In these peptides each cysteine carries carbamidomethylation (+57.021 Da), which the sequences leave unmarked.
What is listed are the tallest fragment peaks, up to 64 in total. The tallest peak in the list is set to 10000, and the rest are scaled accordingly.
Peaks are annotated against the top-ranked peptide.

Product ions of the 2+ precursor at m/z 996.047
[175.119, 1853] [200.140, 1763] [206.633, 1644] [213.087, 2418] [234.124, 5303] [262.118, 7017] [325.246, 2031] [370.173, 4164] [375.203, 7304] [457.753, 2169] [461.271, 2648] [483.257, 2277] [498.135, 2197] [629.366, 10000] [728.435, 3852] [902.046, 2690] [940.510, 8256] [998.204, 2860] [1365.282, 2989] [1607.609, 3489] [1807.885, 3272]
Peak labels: y4+ 461.27; y6+ +PA 629.37; y7+ +V 728.44; y9+ +PD 940.51; b2+ +NF 262.12; b3+ +I 375.20; a2+ 234.12; internal PD 213.09; internal PASN 370.17; internal PASNL 483.26
Best hit: NFIYLTISVPDVPASNLK
Certainty: 90%
Formula: C93H147N21O27 | Matched intensity: 66% | Bonds covered: 6 of 17 | Protein: Protein wos2 (MMYC01_205710, A0A175W1I8) | Position in protein: 24-41 | Measured neutral mass: 1990.079 Da | Residues the ladder does not order: N1-F2, Y4-V9, P10-D11, P13-A14, S15-K18

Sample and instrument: Material from Madurella mycetomatis was analysed. Sample details: strain: MM55; material: mycelia; treatment: iron limitation; time: 7 days; medium: iron-deplete yeast nitrogen base with glucose and glutamine, pH 6.5; extract: SDS lysate, FASP tryptic digest. The peptides come from proteins digested with trypsin. Spectra were recorded on Q Exactive using HCD fragmentation.